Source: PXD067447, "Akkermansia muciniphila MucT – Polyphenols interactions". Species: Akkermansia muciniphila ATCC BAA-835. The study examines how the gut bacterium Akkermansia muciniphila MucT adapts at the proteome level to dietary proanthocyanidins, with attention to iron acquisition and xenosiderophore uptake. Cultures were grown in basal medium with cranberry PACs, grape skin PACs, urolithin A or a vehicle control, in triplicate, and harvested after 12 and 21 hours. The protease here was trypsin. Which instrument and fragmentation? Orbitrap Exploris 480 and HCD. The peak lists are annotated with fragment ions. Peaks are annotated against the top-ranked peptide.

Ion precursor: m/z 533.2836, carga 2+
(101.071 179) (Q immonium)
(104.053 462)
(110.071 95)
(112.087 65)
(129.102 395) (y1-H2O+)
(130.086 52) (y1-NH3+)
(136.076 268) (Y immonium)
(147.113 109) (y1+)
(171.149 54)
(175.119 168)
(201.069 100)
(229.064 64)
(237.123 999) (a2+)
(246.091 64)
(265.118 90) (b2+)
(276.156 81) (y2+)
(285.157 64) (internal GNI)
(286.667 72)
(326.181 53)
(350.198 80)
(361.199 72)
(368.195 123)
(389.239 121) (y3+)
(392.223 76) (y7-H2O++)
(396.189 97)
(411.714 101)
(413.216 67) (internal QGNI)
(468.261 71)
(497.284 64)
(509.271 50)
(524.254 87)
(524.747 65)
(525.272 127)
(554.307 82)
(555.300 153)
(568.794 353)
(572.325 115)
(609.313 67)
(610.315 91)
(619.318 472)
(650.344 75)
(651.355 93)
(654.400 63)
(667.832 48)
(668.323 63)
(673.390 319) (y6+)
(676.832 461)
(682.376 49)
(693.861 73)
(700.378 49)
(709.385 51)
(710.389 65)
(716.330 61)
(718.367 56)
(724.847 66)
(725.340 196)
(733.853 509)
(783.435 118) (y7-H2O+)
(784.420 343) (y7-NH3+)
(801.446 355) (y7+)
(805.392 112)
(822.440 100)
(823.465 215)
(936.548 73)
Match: TYQGNIIEK
Confidence in the match: near certain, 99%
Modifications: none
Chemical formula: C47H76N12O16
Precursor mass error: +2.3 ppm
Share of listed intensity explained: 38%
Bond coverage: 5 of 8
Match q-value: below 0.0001
Organism: Akkermansia muciniphila
Residues whose order the peaks leave open: T1-Y2, G4-I6